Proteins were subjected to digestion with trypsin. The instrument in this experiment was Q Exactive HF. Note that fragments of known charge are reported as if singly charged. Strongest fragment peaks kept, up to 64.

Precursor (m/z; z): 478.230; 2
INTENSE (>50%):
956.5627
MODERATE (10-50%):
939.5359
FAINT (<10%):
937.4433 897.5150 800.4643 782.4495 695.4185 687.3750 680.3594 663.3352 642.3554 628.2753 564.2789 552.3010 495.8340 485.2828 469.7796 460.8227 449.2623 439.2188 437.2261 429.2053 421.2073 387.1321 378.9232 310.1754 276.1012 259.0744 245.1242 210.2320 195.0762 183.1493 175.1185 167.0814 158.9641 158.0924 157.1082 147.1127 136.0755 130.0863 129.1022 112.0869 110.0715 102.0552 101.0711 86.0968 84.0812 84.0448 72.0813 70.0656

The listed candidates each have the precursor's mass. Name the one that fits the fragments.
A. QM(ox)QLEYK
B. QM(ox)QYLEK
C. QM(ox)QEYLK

Choose A, QM(ox)QLEYK.

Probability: 0.99
Annotated peaks: imm(E-H2O) (84.0448) | imm(K-NH3) (84.0812) | imm(L/I) (86.0968) | a1 (101.0711) | imm(E) (102.0552) | y1-H2O (129.1022) | y1-NH3 (130.0863) | imm(Y) (136.0755) | y1 (147.1127) | b2-NH3 (259.0744) | b2 (276.1012) | y2 (310.1754) | b3-NH3 (387.1321) | y3-H2O (421.2073) | y3 (439.2188) | y4 (552.3010) | b5-H2O (628.2753) | y5-NH3 (663.3352) | y5 (680.3594)